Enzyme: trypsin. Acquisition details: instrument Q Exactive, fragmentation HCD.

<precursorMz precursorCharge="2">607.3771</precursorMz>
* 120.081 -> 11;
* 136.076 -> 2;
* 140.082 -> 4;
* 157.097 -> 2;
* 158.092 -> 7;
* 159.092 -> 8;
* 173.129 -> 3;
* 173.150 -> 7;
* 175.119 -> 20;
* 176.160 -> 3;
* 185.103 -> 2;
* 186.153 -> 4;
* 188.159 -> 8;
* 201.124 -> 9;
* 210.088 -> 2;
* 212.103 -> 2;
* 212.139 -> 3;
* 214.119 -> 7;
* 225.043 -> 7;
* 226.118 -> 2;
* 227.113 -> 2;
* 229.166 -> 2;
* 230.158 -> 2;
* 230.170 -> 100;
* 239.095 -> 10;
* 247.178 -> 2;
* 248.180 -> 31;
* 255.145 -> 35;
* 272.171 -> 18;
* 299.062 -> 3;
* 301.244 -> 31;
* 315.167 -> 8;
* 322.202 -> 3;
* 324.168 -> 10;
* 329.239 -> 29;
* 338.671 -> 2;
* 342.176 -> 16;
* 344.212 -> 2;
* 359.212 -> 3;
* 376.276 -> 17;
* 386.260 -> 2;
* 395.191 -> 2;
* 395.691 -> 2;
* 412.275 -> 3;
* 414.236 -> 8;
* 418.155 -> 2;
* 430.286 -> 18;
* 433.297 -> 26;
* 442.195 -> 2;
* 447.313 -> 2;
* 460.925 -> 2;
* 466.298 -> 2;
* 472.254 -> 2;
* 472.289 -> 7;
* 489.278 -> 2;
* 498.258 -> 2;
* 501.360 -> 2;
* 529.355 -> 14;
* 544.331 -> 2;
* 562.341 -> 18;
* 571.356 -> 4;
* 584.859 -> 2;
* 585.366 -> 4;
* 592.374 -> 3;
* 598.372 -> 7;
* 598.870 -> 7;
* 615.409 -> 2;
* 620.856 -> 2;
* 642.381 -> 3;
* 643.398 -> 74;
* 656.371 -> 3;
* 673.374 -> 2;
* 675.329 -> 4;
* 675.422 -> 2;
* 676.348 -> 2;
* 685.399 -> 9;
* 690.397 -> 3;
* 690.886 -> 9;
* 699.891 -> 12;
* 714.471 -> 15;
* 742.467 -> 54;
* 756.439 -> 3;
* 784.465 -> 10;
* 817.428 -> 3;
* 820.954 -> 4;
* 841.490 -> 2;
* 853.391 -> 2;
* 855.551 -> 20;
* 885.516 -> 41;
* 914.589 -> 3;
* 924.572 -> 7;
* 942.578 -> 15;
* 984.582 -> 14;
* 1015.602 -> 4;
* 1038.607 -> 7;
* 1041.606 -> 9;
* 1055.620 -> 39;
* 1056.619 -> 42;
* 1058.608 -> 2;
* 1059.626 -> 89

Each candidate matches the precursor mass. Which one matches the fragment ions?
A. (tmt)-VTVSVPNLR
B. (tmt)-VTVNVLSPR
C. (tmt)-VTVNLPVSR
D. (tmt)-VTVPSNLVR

(B)
Matches (b and y ions) = 8 for A, 14 for B, 9 for C and 7 for D.

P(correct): 99%
Interpreted peaks: y1 at 175.119, y2 at 272.171, y4 at 472.289, y5 at 571.356, y6 at 685.399, y7 at 784.465, y8 at 885.516, b1 at 329.239, b2 at 430.286, b3 at 529.355, b4 at 643.398, b5 at 742.467, b6 at 855.551, b7 at 942.578, y1-NH3 at 158.092, y2-NH3 at 255.145, y3-NH3 at 342.176, b2-H2O at 412.275, b7-H2O at 924.572, a1 at 301.244, a3 at 501.360, a5 at 714.471, a7 at 914.589, p-H2O++ at 598.372, p-NH3++ at 598.870, TV-CO internal at 173.129, TV internal at 201.124, VN internal at 214.119, TVN internal at 315.167, TVNV internal at 414.236, cleaved tag at 230.170